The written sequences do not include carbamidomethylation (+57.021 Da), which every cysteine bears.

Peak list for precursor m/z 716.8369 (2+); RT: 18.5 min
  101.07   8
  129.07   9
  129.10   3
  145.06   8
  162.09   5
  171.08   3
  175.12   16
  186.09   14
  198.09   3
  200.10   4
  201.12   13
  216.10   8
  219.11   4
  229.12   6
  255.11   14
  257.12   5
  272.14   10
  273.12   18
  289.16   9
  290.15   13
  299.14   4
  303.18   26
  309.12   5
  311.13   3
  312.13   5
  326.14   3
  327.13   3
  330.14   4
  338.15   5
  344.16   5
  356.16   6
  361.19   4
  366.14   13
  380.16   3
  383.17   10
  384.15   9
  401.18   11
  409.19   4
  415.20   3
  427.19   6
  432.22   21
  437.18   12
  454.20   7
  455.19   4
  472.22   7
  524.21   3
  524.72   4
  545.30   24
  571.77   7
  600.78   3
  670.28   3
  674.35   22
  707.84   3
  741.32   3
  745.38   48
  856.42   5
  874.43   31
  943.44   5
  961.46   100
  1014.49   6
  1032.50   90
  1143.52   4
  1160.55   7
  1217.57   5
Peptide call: AGSGQASEAEIEQR
ID confidence: confident
Modifications: none
Elemental formula: C56H93N19O25
Error: +0.2 ppm
Explained intensity: 79%
Bond coverage: 12 of 13
Source protein: Cell wall synthesis protein Wag31 (FRAAL2205, Q0RNN2)
Position in protein: 142-155
Protein's organism: Frankia alni
Measured neutral mass: 1431.659 Da
Order taken from the database: A1-G2
Ions assigned:
961.46: y8
1032.50: y9
745.38: y6
874.43: y7
303.18: y2
545.30: y4
674.35: y5
432.22: y3
273.12: b4
175.12: y1
186.09: GQ internal
255.11: b4-H2O
401.18: b5
383.17: b5-H2O
129.07: b2
384.15: b5-NH3
145.06: GS internal
216.10: b3
101.07: a2
472.22: b6
1160.55: y10
454.20: b6-H2O
571.77: y10-H2O²⁺
1014.49: y9-H2O
856.42: y7-H2O
257.12: GQA internal
943.44: y8-H2O
1217.57: y11
344.16: SGQA internal
200.10: QA internal
330.14: GSGQ internal
455.19: b6-NH3
1143.52: y10-NH3
600.78: y11-NH3²⁺
670.28: b8-H2O
415.20: y3-NH3
741.32: b9-H2O
198.09: b3-H2O

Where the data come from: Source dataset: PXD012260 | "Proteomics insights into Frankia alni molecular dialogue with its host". Sample source (organism): Frankia alni ACN14a. Recorded for this sample: strain: ACN14a. Digest: trypsin. These spectra were measured on Q Exactive.